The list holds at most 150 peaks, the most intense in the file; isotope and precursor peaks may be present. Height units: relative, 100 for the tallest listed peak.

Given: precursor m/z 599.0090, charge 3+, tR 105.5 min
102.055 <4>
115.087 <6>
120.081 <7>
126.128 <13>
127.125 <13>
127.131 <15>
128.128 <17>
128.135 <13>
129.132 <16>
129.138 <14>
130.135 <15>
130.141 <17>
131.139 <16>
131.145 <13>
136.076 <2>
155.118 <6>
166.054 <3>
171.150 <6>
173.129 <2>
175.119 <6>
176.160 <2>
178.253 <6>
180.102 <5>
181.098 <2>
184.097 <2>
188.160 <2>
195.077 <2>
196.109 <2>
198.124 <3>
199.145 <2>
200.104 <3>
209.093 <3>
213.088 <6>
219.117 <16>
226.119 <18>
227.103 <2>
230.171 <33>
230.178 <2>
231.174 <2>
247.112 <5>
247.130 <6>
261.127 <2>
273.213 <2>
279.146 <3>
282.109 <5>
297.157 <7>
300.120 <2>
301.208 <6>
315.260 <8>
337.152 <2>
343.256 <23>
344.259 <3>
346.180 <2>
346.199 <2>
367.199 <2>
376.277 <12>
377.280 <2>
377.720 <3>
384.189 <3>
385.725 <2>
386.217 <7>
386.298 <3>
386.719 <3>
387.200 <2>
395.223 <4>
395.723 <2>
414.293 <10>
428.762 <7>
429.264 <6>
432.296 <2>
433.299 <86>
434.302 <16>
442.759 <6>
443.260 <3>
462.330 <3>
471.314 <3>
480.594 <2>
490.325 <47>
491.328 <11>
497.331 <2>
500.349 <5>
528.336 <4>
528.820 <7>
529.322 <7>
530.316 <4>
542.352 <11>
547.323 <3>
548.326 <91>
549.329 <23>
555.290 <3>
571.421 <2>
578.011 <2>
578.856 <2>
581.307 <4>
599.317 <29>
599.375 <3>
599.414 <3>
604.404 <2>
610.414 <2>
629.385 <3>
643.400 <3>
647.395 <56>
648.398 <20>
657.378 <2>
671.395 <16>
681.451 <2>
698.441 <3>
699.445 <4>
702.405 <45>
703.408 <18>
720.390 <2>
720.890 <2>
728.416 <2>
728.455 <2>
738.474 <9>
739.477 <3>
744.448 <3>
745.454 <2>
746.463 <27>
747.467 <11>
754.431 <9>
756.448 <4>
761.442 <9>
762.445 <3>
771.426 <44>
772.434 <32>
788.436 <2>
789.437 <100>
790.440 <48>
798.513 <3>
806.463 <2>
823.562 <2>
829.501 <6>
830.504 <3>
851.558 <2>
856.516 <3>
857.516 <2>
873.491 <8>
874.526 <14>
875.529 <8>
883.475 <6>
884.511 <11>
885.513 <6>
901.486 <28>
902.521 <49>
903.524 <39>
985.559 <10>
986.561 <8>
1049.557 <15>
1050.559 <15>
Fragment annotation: 120.081: Imm-F; 126.128: reporter; 127.125: reporter; 127.131: reporter; 128.128: reporter; 128.135: reporter; 129.132: reporter; 129.138: reporter; 130.135: reporter; 130.141: reporter; 131.139: reporter; 131.145: reporter; 171.150: internal VV-CO; 199.145: internal VV; 213.088: internal PD; 219.117: internal M[Oxidation]V-CO; 230.171: whole tag; 231.174: whole tag isotope; 247.112: internal M[Oxidation]V; 261.127: internal LM[Oxidation]; 282.109: internal PDS-H2O; 300.120: internal PDS; 315.260: a1; 343.256: b1; 344.259: b1 isotope; 346.180: internal M[Oxidation]VV; 376.277: y1; 377.280: y1 isotope; 433.299: y2; 434.302: y2 isotope; 462.330: a2; 490.325: b2; 491.328: b2 isotope; 530.316: y3-H2O; 548.326: y3; 549.329: y3 isotope; 629.385: y4-H2O; 647.395: y4; 648.398: y4 isotope; 702.405: b4; 703.408: b4 isotope; 728.455: y5-H2O; 746.463: y5; 747.467: y5 isotope; 761.442: a5; 762.445: a5 isotope; 771.426: b5-H2O; 772.434: b5-H2O isotope; 789.437: b5; 790.440: b5 isotope; 829.501: y6-CH4SO; 830.504: y6-CH4SO isotope; 874.526: a6; 875.529: a6 isotope; 884.511: b6-H2O; 885.513: b6-H2O isotope; 902.521: b6; 903.524: b6 isotope; 985.559: b7-CH4SO; 986.561: b7-CH4SO isotope; 1049.557: b7; 1050.559: b7 isotope
Peptide: [TMT6plex]-IFPDSLM[Oxidation]VVDGK[TMT6plex] [0.99]
Precursor error: +2.7 ppm
Explained intensity: 75%
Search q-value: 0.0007
From protein: Polynucleotide adenylyltransferase region (Dhaf_3428, B8FPL4)
Species: Desulfitobacterium hafniense

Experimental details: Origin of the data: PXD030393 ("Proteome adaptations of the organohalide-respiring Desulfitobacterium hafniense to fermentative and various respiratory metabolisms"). The sample comes from Desulfitobacterium hafniense DCB-2. Sample conditions: strain: DCB-2; material: cells; extract: OFF-Gel peptide fraction; fraction: 01. Digestion was done with trypsin. Which instrument and fragmentation? Orbitrap Fusion Lumos and HCD.